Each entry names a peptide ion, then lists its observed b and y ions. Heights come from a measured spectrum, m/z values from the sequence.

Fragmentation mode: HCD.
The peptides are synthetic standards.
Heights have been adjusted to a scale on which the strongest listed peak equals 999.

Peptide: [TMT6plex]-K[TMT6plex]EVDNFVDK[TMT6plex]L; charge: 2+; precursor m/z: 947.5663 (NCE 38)
BEGIN PEAKS
(489.360 999) (y2)
(522.808 50) (b5++)
(587.428 240) (b1)
(596.342 40) (b6++)
(604.387 200) (y3)
(645.877 30) (b7++)
(703.390 50) (b8++)
(703.455 50) (y4)
(716.471 220) (b2)
(815.539 100) (b3)
(850.524 50) (y5)
(882.019 160) (b9++)
(930.566 559) (b4)
(964.567 290) (y6)
(1044.609 130) (b5)
(1079.593 60) (y7)
(1178.662 50) (y8)
(1191.677 100) (b6)
(1290.746 70) (b7)
(1307.704 80) (y9)
(1405.773 330) (b8)
END PEAKS

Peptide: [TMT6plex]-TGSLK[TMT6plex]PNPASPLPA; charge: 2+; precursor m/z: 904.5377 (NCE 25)
BEGIN PEAKS
(187.108 110) (y2)
(397.245 50) (y4)
(484.277 30) (y5)
(578.858 40) (b7++)
(652.366 40) (y7)
(662.903 120) (b9++)
(706.419 340) (b10++)
(754.945 10) (b11++)
(811.488 999) (b12++)
(860.014 30) (b13++)
(863.462 60) (y9)
(945.613 70) (b5)
(1156.709 50) (b7)
(1324.799 30) (b9)
(1411.831 70) (b10)
(1621.968 20) (b12)
END PEAKS

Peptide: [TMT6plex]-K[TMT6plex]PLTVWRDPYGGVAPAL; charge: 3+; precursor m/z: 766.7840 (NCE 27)
BEGIN PEAKS
(132.102 19) (y1)
(203.139 55) (y2)
(294.218 55) (b1++)
(300.192 888) (y3)
(371.229 148) (y4)
(449.810 19) (b4++)
(499.344 19) (b5++)
(587.428 74) (b1)
(727.948 111) (b8++)
(858.006 19) (b10++)
(915.027 74) (b12++)
(964.562 296) (b13++)
(1000.080 999) (b14++)
(1084.125 37) (b16++)
END PEAKS

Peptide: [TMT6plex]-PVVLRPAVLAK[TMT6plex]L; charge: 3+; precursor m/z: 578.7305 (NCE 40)
BEGIN PEAKS
(132.102 20) (y1)
(327.223 20) (b1)
(397.776 629) (b5++)
(426.291 559) (b2)
(446.303 30) (b6++)
(470.823 20) (y7++)
(481.821 90) (b7++)
(489.360 440) (y2)
(525.360 999) (b3)
(531.355 80) (b8++)
(548.874 40) (y8++)
(560.397 729) (y3)
(587.897 130) (b9++)
(605.416 90) (y9++)
(623.416 110) (b10++)
(638.444 360) (b4)
(654.950 150) (y10++)
(673.481 679) (y4)
(704.484 150) (y11++)
(772.549 260) (y5)
(794.545 50) (b5)
(843.586 80) (y6)
(940.639 649) (y7)
(1061.703 50) (b8)
(1174.787 30) (b9)
END PEAKS

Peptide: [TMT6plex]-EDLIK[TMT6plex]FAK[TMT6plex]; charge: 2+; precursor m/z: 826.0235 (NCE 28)
BEGIN PEAKS
(359.213 197) (b1)
(376.276 333) (y1)
(447.313 227) (y2)
(474.240 636) (b2)
(476.323 121) (y4++)
(529.337 61) (b5++)
(532.865 45) (y5++)
(587.324 242) (b3)
(589.407 999) (y6++)
(594.381 333) (y3)
(602.871 121) (b6++)
(638.389 151) (b7++)
(646.921 379) (y7++)
(700.408 227) (b4)
(951.639 257) (y4)
(1057.666 151) (b5)
(1064.723 76) (y5)
(1177.807 212) (y6)
(1204.734 76) (b6)
(1275.771 106) (b7)
(1292.834 76) (y7)
END PEAKS

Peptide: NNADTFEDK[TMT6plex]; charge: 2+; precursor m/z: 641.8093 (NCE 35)
BEGIN PEAKS
(229.093 959) (b2)
(300.130 410) (b3)
(376.276 999) (y1)
(415.157 90) (b4)
(491.303 679) (y2)
(516.205 30) (b5)
(620.345 889) (y3)
(767.414 549) (y4)
(868.461 330) (y5)
(983.488 320) (y6)
(1054.525 120) (y7)
END PEAKS